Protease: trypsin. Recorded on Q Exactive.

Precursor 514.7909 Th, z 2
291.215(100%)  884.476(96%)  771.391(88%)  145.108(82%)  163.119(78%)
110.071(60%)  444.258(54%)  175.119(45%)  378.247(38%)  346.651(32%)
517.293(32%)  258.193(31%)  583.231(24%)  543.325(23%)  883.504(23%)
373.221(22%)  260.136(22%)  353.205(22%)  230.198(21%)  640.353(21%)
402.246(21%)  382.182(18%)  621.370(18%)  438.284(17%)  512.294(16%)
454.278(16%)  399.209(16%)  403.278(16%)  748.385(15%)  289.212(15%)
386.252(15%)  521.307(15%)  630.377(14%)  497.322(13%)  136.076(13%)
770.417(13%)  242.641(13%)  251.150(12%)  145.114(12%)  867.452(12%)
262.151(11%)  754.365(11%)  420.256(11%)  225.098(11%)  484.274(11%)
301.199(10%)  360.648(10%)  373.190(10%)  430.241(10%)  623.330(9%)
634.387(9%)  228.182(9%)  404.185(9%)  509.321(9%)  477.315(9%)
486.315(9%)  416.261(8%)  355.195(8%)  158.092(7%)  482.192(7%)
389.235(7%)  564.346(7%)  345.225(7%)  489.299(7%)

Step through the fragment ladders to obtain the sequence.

With m/z 514.7909 and charge 2+, the precursor has a neutral mass of 1027.567 Da.

y series, C-terminal residue first, counted from water plus a proton (19.018):
y1 175.119: +156.101 = R
y2 262.151: +87.032 = S
y3 399.209: +137.058 = H
y4 512.294: +113.085 = L/I
y5 640.353: +128.059 = Q
y6 771.391: +131.038 = M
Gap from the last y ion to MH+: 257.18 = L/I with the terminal +144.10

b ions, from the N-terminus, starting at a proton (1.007):
b1 258.193: +257.186 = L/I with the terminal +144.10
b2 389.235: +131.042 = M
b3 517.293: +128.058 = Q
b4 630.377: +113.084 = L/I
Gap from the last b ion to MH+ - H2O: 380.19 = a stretch of undetermined residues

Calculated mass 1027.572 Da; matched peptide [iTRAQ4plex]-IMQIHSR. Telling L from I takes more than these masses.

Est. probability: 99%
Annotated peaks: imm. H 110.071; tag ion 145.108; y1-NH3+ 158.092; y1+ 175.119; a1+ 230.198; b1+ 258.193; y2+ 262.151; internal-MQI 373.190; y3-NH3+ 382.182; b2+ 389.235; y3+ 399.209; a3+ 489.299; y4+ 512.294; b3+ 517.293; y5-NH3+ 623.330; b4+ 630.377; y5+ 640.353; y6-NH3+ 754.365; y6+ 771.391